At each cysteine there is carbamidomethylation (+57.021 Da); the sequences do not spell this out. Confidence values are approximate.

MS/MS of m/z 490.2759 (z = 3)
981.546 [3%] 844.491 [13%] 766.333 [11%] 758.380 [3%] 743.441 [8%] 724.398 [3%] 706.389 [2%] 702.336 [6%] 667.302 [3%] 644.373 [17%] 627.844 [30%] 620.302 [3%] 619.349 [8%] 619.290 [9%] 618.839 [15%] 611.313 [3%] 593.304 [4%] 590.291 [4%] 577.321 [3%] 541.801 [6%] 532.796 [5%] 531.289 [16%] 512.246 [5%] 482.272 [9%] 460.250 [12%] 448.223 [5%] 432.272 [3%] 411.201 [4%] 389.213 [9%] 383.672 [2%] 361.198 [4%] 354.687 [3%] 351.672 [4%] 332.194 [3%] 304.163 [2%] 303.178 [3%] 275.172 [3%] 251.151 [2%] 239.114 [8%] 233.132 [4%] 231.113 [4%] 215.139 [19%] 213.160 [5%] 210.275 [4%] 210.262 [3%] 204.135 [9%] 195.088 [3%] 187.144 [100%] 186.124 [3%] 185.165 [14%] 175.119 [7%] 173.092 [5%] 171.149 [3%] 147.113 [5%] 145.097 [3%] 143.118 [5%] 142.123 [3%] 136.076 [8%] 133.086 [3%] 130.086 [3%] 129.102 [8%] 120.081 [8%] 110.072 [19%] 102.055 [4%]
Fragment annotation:
mz,ion
147.11,y(1)
204.14,y(2)
275.17,y(3)
332.19,y(4)
389.21,y(5)
460.25,y(6)
531.29,y(7)
644.37,y(8)
743.44,y(9)
844.49,y(10)
981.55,y(11)
541.80,y(12)(2+)
577.32,y(13)(2+)
627.84,y(14)(2+)
215.14,b(2)
129.10,y(1)-H2O
130.09,y(1)-NH3
186.12,y(2)-H2O
482.27,y(11)-H2O(2+)
532.80,y(12)-H2O(2+)
618.84,y(14)-H2O(2+)
304.16,b(6)-H2O(2+)
354.69,b(7)-H2O(2+)
187.14,a(2)
145.10,internal TA-CO
173.09,internal TA
185.17,internal VL-CO
213.16,internal VL
239.11,internal TH
411.20,internal TATH
110.07,imm H
Shortlist: {"TLTATHTVLAAGGAGK": "very strong, 99%"}
Chemical formula: C63H109N19O21; Monoisotopic mass: 1467.8045 Da; Precursor error: +0.9 ppm; Intensity explained: 72%; Bond coverage: 14 of 15; Protein: L-aspartate oxidase (nadB, Q0K7B0); Taxon: Cupriavidus necator; Order not shown by the fragments: T1-L2

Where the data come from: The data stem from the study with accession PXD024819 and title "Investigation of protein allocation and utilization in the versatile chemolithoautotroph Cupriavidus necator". The biological material was derived from Cupriavidus necator H16. For digestion, trypsin was used. Spectra were recorded on Q Exactive HF using HCD fragmentation.